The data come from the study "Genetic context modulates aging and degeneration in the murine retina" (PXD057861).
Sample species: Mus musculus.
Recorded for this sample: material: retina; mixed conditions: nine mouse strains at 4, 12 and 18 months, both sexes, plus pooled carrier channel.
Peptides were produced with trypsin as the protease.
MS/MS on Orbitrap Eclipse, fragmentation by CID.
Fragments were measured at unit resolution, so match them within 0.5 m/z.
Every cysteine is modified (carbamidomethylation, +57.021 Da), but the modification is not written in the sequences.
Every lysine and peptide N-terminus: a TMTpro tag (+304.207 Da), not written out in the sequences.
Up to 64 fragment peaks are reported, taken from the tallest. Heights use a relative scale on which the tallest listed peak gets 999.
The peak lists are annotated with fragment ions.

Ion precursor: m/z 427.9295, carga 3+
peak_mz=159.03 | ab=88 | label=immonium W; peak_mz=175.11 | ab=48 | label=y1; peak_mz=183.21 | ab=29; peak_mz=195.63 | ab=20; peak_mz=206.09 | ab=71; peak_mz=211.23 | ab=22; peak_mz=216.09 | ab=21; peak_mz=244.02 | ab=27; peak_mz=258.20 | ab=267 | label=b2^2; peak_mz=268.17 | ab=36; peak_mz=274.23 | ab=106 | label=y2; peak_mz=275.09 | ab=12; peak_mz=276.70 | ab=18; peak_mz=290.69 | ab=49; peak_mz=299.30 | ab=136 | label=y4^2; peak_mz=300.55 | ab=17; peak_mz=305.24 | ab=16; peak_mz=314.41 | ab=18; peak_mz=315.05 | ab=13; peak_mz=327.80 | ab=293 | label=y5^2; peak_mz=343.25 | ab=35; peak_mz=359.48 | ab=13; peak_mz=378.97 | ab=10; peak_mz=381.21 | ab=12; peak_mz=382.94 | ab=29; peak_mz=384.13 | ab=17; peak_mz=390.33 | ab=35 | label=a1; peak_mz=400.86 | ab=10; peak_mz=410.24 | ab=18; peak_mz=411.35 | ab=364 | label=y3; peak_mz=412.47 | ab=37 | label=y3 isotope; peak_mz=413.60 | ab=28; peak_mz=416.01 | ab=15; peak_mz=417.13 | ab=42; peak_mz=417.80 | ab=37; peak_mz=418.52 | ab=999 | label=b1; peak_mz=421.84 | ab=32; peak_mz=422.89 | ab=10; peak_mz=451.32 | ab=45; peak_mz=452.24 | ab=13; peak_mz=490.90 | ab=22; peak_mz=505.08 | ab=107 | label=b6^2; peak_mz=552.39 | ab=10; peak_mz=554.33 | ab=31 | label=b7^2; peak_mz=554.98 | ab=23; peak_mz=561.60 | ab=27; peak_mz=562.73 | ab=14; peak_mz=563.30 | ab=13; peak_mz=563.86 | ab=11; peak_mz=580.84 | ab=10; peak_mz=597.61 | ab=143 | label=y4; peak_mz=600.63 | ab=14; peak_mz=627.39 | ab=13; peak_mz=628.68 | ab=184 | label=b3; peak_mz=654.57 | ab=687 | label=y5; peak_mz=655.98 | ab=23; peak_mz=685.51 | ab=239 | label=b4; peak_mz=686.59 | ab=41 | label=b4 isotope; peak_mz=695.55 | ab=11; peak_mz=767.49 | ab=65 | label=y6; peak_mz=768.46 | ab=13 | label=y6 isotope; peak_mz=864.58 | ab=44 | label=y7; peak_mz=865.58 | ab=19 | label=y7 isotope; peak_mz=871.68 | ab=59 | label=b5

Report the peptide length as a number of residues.
The peptide has 8 residues.

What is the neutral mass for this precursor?
Taking the proton mass 1.00728 off the m/z and then multiplying by 3 gives 1280.767 Da.

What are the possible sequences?
1. IPLGWHVR 99%

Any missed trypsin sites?
No site was missed.

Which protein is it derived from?
Retinoschisin (Rs1, Q9Z1L4), residues 202 to 209.

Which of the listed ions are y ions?
y1, y2, y3, y4, y5, y6 and y7.

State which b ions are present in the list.
b1, b2, b3, b4, b5, b6 and b7.